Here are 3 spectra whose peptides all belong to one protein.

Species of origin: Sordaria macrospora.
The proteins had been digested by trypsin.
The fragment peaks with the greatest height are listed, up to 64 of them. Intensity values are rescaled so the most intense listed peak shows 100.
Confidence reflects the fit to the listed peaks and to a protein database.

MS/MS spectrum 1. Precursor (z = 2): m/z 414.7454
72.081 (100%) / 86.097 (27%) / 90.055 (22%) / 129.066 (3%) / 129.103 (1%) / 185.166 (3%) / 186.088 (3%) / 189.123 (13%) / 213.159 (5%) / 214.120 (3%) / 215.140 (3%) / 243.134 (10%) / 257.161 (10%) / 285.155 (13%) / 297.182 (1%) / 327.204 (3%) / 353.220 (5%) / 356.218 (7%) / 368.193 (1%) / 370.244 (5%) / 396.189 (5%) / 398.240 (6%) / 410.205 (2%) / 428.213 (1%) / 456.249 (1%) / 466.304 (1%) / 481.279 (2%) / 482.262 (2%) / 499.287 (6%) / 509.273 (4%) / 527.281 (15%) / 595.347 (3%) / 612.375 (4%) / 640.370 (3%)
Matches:
1. AGGVIELVA (confidence 0.99)
Peak annotations:
72.081: imm V
86.097: imm L/I
90.055: y1
527.281: b6
285.155: b4
189.123: y2
257.161: a4
243.134: int. IE
356.218: int. IEL
398.240: b5
499.287: a6
370.244: a5
213.159: int. VI
509.273: b6-H2O
612.375: a7
186.088: b3
640.370: b7
185.166: int. VI-CO
214.120: int. GGV
327.204: int. GGVI
129.066: b2
215.140: int. IE-CO

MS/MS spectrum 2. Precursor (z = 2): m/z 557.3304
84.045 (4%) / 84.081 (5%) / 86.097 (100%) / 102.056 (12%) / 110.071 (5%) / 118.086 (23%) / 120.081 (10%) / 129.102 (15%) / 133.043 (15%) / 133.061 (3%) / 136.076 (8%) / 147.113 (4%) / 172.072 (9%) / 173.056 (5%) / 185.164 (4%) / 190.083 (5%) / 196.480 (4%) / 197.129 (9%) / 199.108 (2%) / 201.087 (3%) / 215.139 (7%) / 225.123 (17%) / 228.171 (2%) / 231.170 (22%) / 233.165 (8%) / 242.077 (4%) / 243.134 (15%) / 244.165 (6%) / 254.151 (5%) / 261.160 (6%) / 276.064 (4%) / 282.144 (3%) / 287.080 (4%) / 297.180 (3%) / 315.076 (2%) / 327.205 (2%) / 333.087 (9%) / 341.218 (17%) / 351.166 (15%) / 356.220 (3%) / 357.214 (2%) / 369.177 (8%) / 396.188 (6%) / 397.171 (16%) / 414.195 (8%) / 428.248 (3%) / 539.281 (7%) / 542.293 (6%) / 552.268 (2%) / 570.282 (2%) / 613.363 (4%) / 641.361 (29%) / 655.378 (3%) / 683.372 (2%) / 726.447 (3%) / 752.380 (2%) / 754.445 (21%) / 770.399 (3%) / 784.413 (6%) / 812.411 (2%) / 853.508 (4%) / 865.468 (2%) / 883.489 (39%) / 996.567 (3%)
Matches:
1. VKEAGGVIELV (confidence 0.99)
Peak annotations:
86.097: imm L/I
883.489: b9
641.361: b7
118.086: y1
231.170: y2
754.445: b8
225.123: int. IE-H2O
243.134: int. IE
102.056: imm E
215.139: int. IE-CO
542.293: b6
84.081: imm K-NH3
84.045: imm E-H2O
613.363: a7
996.567: b10
428.248: b4
356.220: int. IEL
201.087: int. EA
726.447: a8
357.214: b3
228.171: b2
327.205: int. GGVI

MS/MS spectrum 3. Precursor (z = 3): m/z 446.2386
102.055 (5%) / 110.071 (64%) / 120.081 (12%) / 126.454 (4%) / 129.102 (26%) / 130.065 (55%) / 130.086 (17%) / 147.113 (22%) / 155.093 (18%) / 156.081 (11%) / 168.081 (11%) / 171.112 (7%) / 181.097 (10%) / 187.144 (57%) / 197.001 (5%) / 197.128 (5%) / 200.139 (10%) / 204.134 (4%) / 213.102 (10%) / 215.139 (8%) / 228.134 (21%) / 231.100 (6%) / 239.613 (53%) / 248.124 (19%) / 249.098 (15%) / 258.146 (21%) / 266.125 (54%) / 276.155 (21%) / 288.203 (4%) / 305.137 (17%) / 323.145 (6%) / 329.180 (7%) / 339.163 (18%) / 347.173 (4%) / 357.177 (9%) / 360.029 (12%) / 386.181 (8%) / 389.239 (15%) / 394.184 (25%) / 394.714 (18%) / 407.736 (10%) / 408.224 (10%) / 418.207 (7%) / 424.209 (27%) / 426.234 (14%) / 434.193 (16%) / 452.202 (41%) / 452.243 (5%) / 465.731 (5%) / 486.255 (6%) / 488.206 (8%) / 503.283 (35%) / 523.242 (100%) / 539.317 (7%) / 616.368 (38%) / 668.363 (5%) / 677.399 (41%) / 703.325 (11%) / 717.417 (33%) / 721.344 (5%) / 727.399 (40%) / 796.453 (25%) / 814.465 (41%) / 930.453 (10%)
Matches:
1. HQWAPTLNIEK (confidence 0.99)
Peak annotations:
523.242: b4
110.071: imm H
187.144: int. TL-CO
266.125: b2
814.465: y7
452.202: b3
616.368: y5
503.283: y4
717.417: y6
424.209: a3
129.102: y1-H2O
796.453: y7-H2O
147.113: y1
258.146: y2-H2O
276.155: y2
228.134: int. LN
339.163: int. NIE-H2O
130.086: y1-NH3
434.193: b3-H2O
389.239: y3
249.098: b2-NH3
426.234: int. PTLN
703.325: b6-H2O
407.736: y7²⁺
200.139: int. LN-CO
930.453: b8-H2O
357.177: int. NIE
215.139: int. TL
386.181: int. QWA
539.317: int. PTLNI
329.180: int. TLN
486.255: y4-NH3
102.055: imm E
668.363: int. PTLNIE
197.128: int. TL-H2O
465.731: b8-H2O²⁺
721.344: b6

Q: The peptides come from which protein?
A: Large ribosomal subunit protein uL15 (SMACR_02651, A0A8S9A377).

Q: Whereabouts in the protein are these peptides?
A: HQWAPTLNIEK (67-77), VKEAGGVIELV (138-148), AGGVIELVA (141-149).

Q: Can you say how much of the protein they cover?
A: Coverage: 23 of 149 residues, 15%.